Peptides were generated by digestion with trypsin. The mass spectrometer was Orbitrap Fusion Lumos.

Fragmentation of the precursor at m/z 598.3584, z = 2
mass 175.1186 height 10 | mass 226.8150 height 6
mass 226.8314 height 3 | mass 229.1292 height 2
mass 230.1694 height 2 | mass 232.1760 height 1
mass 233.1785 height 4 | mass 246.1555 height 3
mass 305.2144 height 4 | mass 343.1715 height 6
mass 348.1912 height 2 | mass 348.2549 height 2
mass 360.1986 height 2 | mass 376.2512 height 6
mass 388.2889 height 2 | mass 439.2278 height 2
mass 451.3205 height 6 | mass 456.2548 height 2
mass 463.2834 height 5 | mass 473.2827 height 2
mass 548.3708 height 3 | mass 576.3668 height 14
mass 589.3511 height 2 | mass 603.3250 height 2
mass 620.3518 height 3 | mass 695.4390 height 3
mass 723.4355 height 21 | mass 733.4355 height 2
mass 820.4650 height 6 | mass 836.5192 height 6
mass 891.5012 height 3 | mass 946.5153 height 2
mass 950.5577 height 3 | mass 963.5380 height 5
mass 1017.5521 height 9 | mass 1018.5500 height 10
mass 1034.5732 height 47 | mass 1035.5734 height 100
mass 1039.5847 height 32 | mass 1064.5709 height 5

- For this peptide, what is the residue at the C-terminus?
  R = arginine.

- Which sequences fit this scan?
  [TMTpro]-ASLFINAR
Posterior probability: 99%

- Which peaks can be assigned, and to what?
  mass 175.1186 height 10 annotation y1 | mass 226.8150 height 6 annotation n/a
mass 226.8314 height 3 annotation n/a | mass 229.1292 height 2 annotation y2-NH3
mass 230.1694 height 2 annotation n/a | mass 232.1760 height 1 annotation n/a
mass 233.1785 height 4 annotation n/a | mass 246.1555 height 3 annotation y2
mass 305.2144 height 4 annotation cleaved tag | mass 343.1715 height 6 annotation y3-NH3
mass 348.1912 height 2 annotation SLF internal | mass 348.2549 height 2 annotation a1
mass 360.1986 height 2 annotation y3 | mass 376.2512 height 6 annotation b1
mass 388.2889 height 2 annotation n/a | mass 439.2278 height 2 annotation n/a
mass 451.3205 height 6 annotation n/a | mass 456.2548 height 2 annotation y4-NH3
mass 463.2834 height 5 annotation b2 | mass 473.2827 height 2 annotation y4
mass 548.3708 height 3 annotation a3 | mass 576.3668 height 14 annotation b3
mass 589.3511 height 2 annotation precursor-H2O(2+) | mass 603.3250 height 2 annotation y5-NH3
mass 620.3518 height 3 annotation y5 | mass 695.4390 height 3 annotation a4
mass 723.4355 height 21 annotation b4 | mass 733.4355 height 2 annotation y6
mass 820.4650 height 6 annotation y7 | mass 836.5192 height 6 annotation b5
mass 891.5012 height 3 annotation n/a | mass 946.5153 height 2 annotation n/a
mass 950.5577 height 3 annotation b6 | mass 963.5380 height 5 annotation n/a
mass 1017.5521 height 9 annotation n/a | mass 1018.5500 height 10 annotation n/a
mass 1034.5732 height 47 annotation n/a | mass 1035.5734 height 100 annotation n/a
mass 1039.5847 height 32 annotation n/a | mass 1064.5709 height 5 annotation n/a

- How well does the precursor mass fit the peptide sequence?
  The mass error is -1.9 ppm, as the calculated m/z is 598.3595.

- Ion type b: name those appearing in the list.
  b1, b2, b3, b4, b5 and b6.

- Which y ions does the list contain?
  y1, y2, y3, y4, y5, y6 and y7.

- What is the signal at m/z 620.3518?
  The signal at m/z 620.3518 corresponds to y5, namely the last 5 residues (FINAR), charge 1+.